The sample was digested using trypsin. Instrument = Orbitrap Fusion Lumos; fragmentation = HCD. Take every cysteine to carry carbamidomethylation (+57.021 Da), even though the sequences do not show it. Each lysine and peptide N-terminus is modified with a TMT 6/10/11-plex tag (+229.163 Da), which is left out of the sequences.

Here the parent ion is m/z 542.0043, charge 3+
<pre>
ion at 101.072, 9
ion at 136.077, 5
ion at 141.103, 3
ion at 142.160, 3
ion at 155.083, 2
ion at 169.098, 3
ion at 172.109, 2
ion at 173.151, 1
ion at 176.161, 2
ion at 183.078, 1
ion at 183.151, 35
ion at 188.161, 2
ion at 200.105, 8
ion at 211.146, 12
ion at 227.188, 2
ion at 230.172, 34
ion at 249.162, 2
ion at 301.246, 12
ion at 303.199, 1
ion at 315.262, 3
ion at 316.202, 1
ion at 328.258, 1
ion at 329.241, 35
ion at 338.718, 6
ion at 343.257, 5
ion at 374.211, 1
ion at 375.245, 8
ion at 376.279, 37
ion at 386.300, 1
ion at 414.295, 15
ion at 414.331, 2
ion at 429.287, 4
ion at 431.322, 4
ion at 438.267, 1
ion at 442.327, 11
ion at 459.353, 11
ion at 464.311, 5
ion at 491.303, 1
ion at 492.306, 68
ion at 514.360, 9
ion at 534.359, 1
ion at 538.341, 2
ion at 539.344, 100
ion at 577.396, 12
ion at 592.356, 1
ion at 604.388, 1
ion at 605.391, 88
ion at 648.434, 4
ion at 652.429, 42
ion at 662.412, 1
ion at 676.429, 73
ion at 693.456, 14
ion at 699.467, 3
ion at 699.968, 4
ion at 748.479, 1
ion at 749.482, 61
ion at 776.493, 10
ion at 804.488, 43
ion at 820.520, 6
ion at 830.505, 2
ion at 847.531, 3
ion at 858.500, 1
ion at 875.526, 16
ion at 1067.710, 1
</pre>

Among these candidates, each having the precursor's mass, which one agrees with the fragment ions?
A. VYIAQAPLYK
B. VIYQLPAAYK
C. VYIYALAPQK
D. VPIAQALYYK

A
Per candidate, the matched b and y ions number 12 for A, 5 for B, 4 for C and 3 for D.

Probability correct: 0.99
Fragment ions:
101.072	immonium Q
136.077	immonium Y
141.103	int. AP-CO
169.098	int. AP
172.109	int. AQ-CO
183.151	int. PL-CO
200.105	int. AQ
211.146	int. PL
230.172	whole tag
301.246	a1
329.241	b1
374.211	int. PLY
375.245	y4^2
376.279	y1
464.311	a2
492.306	b2
539.344	y2
577.396	a3
605.391	b3
648.434	a4
652.429	y3
676.429	b4
749.482	y4
776.493	a5
804.488	b5
820.520	y5
847.531	a6
858.500	b6-NH3
875.526	b6